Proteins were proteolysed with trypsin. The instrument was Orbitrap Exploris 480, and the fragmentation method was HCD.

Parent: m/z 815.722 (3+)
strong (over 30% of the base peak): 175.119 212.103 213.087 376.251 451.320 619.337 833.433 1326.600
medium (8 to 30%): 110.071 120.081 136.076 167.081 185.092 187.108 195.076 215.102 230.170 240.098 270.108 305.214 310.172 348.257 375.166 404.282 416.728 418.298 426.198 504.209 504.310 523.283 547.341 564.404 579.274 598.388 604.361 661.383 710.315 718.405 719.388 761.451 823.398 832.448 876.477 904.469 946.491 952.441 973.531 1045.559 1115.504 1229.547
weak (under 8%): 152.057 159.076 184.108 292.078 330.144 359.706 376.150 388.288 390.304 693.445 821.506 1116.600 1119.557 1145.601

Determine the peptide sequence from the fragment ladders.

The precursor's neutral mass is 2444.144 Da, given m/z 815.722 and charge 3+.

Beginning at water plus a proton (19.018), read the y ions from the C-terminus:
y1 175.119: +156.101 = R
y? 579.274: +404.155 = a gap (residues unknown)
y? 710.315: +131.041 = M
y? 823.398: +113.083 = L/I
y? 952.441: +129.043 = E
y? 1115.504: +163.063 = Y
y? 1229.547: +114.043 = N
y? 1326.600: +97.053 = P
From the last y ion to the whole peptide (MH+): 1118.55 = a gap (residues unknown)

b ladder from the N-terminus, baseline proton = 1.007:
b1 376.251: +375.244 = A with the terminal +304.21
b2 504.310: +128.059 = Q
b3 619.337: +115.027 = D
b4 718.405: +99.068 = V
b5 833.433: +115.028 = D
b6 904.469: +71.036 = A
b8 1119.557: +215.088 = a gap that may be N + T, or Q + S (this step gives no order)

The steps fix (+304.21)-AQDVDA[gap 215.088]PNYELM[gap 404.155]R, where a mass stands for residues that they leave open. Any L could be I.

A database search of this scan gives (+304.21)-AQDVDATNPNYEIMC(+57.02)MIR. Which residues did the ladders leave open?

The gap of 215.088 is TN, calculated 215.091.
The gap of 404.155 is C(+57.02)MI, calculated 404.155.
The whole peptide comes to 2444.146 Da, against 2444.144 measured.

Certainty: secure
Peak identities: 619.337 b3 | 833.433 b5 | 212.103 int. NP | 175.119 y1 | 1326.600 y10 | 376.251 b1 | 710.315 y5 | 823.398 y6 | 504.310 b2 | 136.076 imm. Y | 952.441 y7 | 305.214 tag ion | 1115.504 y8 | 718.405 b4 | 904.469 b6 | 1229.547 y9 | 579.274 y4 | 215.102 int. DV | 504.209 int. PNYE | 187.108 int. DV-28 | 375.166 int. PNY | 348.257 a1 | 184.108 int. NP-28 | 292.078 int. MC(+57.02) | 1119.557 b8
Probably co-isolated: (+304.21)-IEGGNGNVATQQNSLEQLEPDYFK(+304.21), charge 4, m/z 815.68; its peaks: 451.320 y1 | 547.341 b2 | 598.388 y2 | 604.361 b3 | 661.383 b4 | 761.451 y3 | 832.448 b6 | 876.477 y4 | 946.491 b7 | 973.531 y5 | 1045.559 b8 | 1116.600 b9